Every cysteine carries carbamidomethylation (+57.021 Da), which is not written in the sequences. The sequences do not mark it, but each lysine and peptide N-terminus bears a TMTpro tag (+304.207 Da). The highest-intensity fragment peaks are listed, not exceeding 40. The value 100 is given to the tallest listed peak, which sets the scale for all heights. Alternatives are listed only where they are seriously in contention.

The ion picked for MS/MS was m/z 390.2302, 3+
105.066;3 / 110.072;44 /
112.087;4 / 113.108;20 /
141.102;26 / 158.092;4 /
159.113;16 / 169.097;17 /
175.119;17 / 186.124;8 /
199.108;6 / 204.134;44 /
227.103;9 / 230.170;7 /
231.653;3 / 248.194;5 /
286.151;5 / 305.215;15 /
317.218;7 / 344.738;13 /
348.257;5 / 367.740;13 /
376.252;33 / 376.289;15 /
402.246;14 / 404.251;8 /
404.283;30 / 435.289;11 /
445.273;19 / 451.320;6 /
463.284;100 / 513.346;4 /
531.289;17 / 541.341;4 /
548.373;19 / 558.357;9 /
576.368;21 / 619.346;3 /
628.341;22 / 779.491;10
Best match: VHPEVQR
Match confidence: almost certain
Close rivals: none found
Modifications: only the fixed ones | Formula: C45[13C]7H86N14[15N]2O14 | Monoisotopic mass: 1167.6685 Da | Mass error: +0.2 ppm | Intensity explained: 31% | Cleavages seen: 5 of 6 | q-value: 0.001 | Protein's organism: Homo sapiens | Measured neutral mass: 1167.669 Da | Order not fixed by the main ion series: V5-Q6
Interpreted peaks: 110.072 -> immonium H, 404.283 -> b1, 628.341 -> y5, 175.119 -> y1, 531.289 -> y4, 376.289 -> a1, 305.215 -> intact tag, 402.246 -> y3, 286.151 -> y2-NH3, 513.346 -> a2, 541.341 -> b2, 158.092 -> y1-NH3, 112.087 -> immonium R-NH3

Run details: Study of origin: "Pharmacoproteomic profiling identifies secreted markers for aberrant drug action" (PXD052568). The sample is from Homo sapiens. The sample: strain: HepaRG. The proteins underwent trypsin digestion.